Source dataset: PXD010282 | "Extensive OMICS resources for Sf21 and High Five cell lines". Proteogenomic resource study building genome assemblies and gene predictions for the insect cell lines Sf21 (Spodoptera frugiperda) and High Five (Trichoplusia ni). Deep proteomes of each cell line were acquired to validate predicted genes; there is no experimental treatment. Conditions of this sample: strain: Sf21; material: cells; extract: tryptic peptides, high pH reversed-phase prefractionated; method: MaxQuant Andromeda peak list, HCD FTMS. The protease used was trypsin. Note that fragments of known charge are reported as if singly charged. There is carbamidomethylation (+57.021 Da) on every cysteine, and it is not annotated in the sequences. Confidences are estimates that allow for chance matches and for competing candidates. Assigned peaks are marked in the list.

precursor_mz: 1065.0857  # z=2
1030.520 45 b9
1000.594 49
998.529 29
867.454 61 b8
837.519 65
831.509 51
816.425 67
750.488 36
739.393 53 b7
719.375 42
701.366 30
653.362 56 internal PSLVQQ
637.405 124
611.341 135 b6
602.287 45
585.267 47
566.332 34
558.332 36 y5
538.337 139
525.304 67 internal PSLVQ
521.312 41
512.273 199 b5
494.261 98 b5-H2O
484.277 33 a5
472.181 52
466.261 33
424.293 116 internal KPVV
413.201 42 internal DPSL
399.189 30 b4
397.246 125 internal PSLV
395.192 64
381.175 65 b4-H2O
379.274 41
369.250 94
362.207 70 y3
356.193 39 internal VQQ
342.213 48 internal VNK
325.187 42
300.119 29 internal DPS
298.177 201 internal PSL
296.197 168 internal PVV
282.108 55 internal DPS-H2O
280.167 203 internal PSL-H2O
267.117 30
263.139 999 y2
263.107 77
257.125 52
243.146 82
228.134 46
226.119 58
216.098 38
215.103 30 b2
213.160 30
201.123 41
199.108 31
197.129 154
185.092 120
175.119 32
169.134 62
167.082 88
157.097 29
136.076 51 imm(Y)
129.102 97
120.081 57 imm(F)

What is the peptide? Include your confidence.
VDPSLVQQYSIVNKPVVPF
Match confidence: high
Close rivals: none found

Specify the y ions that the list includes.
y2, y3 and y5.

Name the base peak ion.
For m/z 263.139, the assignment is y2: the last 2 residues (PF), charge 1+.

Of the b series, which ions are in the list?
b2, b4, b5, b6, b7, b8 and b9.

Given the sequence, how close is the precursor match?
Against the calculated m/z of 1065.0857, the error is 0.0 ppm.